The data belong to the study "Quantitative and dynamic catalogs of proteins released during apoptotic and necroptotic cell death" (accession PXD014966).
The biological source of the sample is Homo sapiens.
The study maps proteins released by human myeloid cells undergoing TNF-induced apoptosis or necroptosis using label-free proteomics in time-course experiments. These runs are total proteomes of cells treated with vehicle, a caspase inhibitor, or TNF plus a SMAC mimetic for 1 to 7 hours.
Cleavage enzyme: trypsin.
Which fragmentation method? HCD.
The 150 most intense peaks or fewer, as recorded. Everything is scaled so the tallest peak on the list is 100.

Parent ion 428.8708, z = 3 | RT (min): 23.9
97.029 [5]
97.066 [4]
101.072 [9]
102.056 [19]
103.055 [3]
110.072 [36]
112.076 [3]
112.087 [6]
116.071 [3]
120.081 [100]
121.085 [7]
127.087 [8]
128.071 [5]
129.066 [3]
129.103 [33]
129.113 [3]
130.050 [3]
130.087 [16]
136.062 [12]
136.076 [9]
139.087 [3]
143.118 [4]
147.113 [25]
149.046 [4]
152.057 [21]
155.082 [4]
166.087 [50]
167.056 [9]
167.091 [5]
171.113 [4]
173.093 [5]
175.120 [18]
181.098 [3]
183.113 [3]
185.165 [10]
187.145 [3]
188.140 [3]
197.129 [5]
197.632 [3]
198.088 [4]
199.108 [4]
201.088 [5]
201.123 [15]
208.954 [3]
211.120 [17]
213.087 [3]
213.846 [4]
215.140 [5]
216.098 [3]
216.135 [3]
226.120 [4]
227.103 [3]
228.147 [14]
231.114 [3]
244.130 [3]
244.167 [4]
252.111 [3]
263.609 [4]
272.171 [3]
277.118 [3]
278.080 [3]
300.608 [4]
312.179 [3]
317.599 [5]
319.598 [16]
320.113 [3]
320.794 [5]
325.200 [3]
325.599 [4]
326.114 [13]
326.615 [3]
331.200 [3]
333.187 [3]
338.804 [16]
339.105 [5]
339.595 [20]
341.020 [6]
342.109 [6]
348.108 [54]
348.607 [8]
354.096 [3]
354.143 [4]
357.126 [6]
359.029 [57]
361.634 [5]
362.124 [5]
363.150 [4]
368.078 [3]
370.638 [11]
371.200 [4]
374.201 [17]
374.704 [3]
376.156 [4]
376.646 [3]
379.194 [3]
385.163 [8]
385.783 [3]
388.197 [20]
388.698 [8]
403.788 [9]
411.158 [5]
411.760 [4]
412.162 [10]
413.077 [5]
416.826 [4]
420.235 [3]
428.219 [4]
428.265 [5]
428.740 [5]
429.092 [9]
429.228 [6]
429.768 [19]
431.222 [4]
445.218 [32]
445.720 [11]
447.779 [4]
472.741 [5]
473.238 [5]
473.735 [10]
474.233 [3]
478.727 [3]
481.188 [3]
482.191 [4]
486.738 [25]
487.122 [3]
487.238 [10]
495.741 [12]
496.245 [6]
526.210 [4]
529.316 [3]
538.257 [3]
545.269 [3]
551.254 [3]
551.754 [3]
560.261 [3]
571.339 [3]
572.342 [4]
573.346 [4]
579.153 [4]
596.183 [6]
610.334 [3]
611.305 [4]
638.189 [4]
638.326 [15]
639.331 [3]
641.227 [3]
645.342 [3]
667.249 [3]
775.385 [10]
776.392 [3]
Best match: ARPPSEHNTEF, probability 0.99
Precursor error: +0.9 ppm
Bonds covered: 7 of 10
Protein match: Unconventional myosin-If (MYO1F, O00160)
Residues: 997-1007
Species: Homo sapiens
Precursor neutral mass: 1283.591 Da
Peak labels: 166.087 is y1; 228.147 is b2; 325.200 is b3; 638.326 is b6; 775.385 is b7; 388.197 is b7^2; 445.218 is b8^2; 495.741 is b9^2; 560.261 is b10^2; 277.118 is y2-18; 211.120 is b2-17; 379.194 is b7-18^2; 486.738 is b9-18^2; 551.254 is b10-18^2; 551.754 is b10-17^2; 610.334 is a6; 354.143 is SEH internal; 102.056 is imm(E); 110.072 is imm(H); 112.087 is imm(R-17); 120.081 is imm(F); 129.113 is imm(R); 121.085 is imm(F) isotope; 167.091 is y1 isotope; 388.698 is b7^2 isotope; 445.720 is b8^2 isotope; 487.238 is b9-18^2 isotope; 496.245 is b9^2 isotope; 639.331 is b6 isotope; 776.392 is b7 isotope